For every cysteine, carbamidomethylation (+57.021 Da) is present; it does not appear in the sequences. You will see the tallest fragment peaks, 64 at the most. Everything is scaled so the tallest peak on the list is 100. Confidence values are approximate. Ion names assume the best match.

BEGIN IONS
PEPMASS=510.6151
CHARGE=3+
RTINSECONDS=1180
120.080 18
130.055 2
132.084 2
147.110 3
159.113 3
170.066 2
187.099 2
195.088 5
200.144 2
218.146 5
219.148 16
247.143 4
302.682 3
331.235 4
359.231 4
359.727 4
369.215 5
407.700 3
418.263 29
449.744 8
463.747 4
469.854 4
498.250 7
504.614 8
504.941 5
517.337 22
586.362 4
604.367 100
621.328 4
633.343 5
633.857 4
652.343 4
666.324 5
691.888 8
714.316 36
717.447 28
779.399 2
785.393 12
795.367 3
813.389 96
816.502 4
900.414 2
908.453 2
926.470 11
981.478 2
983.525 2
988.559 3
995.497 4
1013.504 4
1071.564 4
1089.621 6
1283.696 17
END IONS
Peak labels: {"120.080": "imm F", "147.110": "y1", "195.088": "int. GH", "218.146": "y2", "219.148": "a2", "247.143": "b2", "302.682": "y6^2", "331.235": "y3", "359.231": "y7^2", "418.263": "y4", "463.747": "b9^2", "498.250": "b10-H2O^2", "504.614": "precursor-H2O^3", "504.941": "precursor-NH3^3", "517.337": "y5", "586.362": "y6-H2O", "604.367": "y6", "633.343": "y13-H2O^2", "691.888": "y14^2", "714.316": "b7", "717.447": "y7", "785.393": "a8", "795.367": "b8-H2O", "813.389": "b8", "908.453": "b9-H2O", "926.470": "b9", "988.559": "y10", "995.497": "b10-H2O", "1013.504": "b10", "1089.621": "y11", "1283.696": "y13"}
Peptide: FVGHTGDVLSVSIAK
Conf.: 99%
Modifications: none
Molecular formula: C69H112N18O21
Mass error: -1.0 ppm
Explained intensity: 87%
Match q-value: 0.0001
Measured neutral mass: 1528.823 Da

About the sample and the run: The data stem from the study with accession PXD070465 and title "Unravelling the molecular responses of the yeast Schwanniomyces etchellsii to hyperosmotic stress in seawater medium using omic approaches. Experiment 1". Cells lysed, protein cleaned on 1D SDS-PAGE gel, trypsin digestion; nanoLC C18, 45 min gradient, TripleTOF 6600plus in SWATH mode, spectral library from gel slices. Proteolysis: trypsin. MS used: TripleTOF 6600+.